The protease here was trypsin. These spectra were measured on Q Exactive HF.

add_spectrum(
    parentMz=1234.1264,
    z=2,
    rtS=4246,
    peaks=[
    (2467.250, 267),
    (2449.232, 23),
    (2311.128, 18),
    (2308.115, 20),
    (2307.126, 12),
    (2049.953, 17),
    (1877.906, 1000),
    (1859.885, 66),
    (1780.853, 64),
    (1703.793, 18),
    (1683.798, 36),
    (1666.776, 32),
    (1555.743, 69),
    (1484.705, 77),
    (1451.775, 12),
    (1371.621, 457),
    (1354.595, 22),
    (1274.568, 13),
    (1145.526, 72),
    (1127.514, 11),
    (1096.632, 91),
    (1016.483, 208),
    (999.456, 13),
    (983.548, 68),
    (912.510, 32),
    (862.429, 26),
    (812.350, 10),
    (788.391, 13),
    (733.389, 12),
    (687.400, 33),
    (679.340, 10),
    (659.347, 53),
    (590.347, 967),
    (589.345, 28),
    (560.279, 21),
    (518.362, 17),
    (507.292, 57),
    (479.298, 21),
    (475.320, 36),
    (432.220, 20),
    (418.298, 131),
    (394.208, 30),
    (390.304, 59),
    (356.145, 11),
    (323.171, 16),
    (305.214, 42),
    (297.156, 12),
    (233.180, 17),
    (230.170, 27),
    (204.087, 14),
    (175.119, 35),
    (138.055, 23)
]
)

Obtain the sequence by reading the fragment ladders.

Precursor m/z = 1234.1264, charge = 2+, neutral mass = 2466.238 Da.

y ions in order from the C-terminus, measured from water plus a proton (19.018):
y1 175.119: +156.101 = R
y(n) 432.220: +257.101 = a gap (could be A + W, or C(+57.02) + P, or E + Q, in either order)
y(n) 560.279: +128.059 = Q
y(n) 659.347: +99.068 = V
y(n) 788.391: +129.044 = E
y(n) 1016.483: +228.092 = a gap (could be D + L/I, or E + V, or M + P, or N + N, in either order)
y(n) 1145.526: +129.043 = E
y(n) 1274.568: +129.042 = E
y(n) 1371.621: +97.053 = P
y(n) 1484.705: +113.084 = L/I
y(n) 1555.743: +71.038 = A
y(n) 1683.798: +128.055 = Q
y(n) 1780.853: +97.055 = P
y(n) 1877.906: +97.053 = P
y(n) 2049.953: +172.047 = a gap (could be D + G, in either order)
The gap from the last y ion to the whole peptide (MH+) is 417.29, which corresponds to L/I with the terminal +304.21

b ions read from the N-terminal end; the starting point is a proton (1.007):
b1 418.298: +417.291 = L/I with the terminal +304.21
b2 475.320: +57.022 = G
b3 590.347: +115.027 = D
b4 687.400: +97.053 = P
b6 912.510: +225.110 = a gap (could be P + Q, in either order)
b7 983.548: +71.038 = A
b8 1096.632: +113.084 = L/I
b(n) 1451.775: +355.143 = residues left unassigned

Result: (tmtpro)-LGDPPQALPEE<228.092>EVQ<257.101>R, incomplete where a mass is shown. L stands for leucine or isoleucine, which have the same mass.

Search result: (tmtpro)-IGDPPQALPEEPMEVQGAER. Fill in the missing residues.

228.092: PM, 228.093 by calculation
257.101: GAE, 257.101 by calculation
Peptide mass: 2466.239 Da (calculated).

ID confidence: 99%
Fragment matches: 1877.906 y17 | 590.347 b3 | 1371.621 y12 | 2467.250 p | 1016.483 y9 | 418.298 b1 | 1096.632 b8 | 1484.705 y13 | 1145.526 y10 | 1555.743 y14 | 983.548 b7 | 1859.885 y17-H2O | 1780.853 y16 | 390.304 a1 | 507.292 int. PPQAL | 659.347 y6 | 305.214 whole tag | 475.320 b2 | 1683.798 y15 | 175.119 y1 | 687.400 b4 | 912.510 b6 | 1666.776 y15-NH3 | 394.208 int. PPQA | 1354.595 y12-NH3 | 560.279 y5 | 432.220 y4 | 2049.953 y19 | 323.171 int. PPQ | 1274.568 y11 | 999.456 y9-NH3 | 788.391 y7 | 1451.775 b11 | 297.156 int. PQA | 356.145 int. PEE | 1127.514 y10-H2O